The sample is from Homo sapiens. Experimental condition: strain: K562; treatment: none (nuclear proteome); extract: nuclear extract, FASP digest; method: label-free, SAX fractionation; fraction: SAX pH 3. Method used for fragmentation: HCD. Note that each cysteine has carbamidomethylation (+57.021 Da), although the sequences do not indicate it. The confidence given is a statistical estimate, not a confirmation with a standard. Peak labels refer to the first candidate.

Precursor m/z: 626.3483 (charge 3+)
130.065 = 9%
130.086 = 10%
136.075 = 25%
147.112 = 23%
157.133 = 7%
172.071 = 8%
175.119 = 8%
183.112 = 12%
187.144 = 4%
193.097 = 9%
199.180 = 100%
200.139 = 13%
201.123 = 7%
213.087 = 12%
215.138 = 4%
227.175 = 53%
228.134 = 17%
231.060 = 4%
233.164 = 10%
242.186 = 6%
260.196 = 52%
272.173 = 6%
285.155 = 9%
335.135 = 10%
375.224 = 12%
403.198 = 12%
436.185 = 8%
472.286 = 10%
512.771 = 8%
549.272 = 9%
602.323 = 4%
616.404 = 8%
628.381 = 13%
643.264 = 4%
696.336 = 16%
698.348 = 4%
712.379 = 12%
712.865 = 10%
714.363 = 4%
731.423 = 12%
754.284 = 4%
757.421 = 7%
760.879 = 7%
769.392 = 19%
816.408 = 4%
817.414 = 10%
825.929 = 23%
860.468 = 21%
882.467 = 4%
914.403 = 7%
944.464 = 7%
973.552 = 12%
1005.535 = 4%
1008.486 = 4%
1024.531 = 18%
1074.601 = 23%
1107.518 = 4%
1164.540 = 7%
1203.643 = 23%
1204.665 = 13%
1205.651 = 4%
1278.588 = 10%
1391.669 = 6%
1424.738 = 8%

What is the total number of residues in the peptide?
16 residues long.

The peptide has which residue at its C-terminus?
The residue is lysine (K).

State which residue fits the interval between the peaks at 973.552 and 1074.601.
The gap equals 101.049 and corresponds to threonine (T), which has a residue mass of 101.048.

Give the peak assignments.
147.112 y1 +K, 260.196 y2 +I, 375.224 y3 +D, 616.404 y5 +LK, 731.423 y6 +D, 860.468 y7 +E, 973.552 y8 +L, 1074.601 y9 +T, 1203.643 y10 +E, 602.323 y10(2+), 712.379 y12(2+) +GY, 769.392 y13(2+) +N, 825.929 y14(2+) +L, 882.467 y15(2+) +L, 227.175 b2 +LL, 130.086 y1-17, 242.186 y2-18, 760.879 y13-17(2+), 817.414 y14-17(2+), 199.180 a2, 172.071 int NG, 187.144 int TL-28, 200.139 int LN-28, 215.138 int TL, 228.134 int LN, 285.155 int LNG, 335.135 int NGY, 136.075 imm. Y

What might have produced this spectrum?
1. LLLNGYETLEDLKDIK (confidence 0.99)

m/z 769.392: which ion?
The peak at m/z 769.392 belongs to y13(2+), i.e. the last 13 residues (NGYETLEDLKDIK), charge 2+.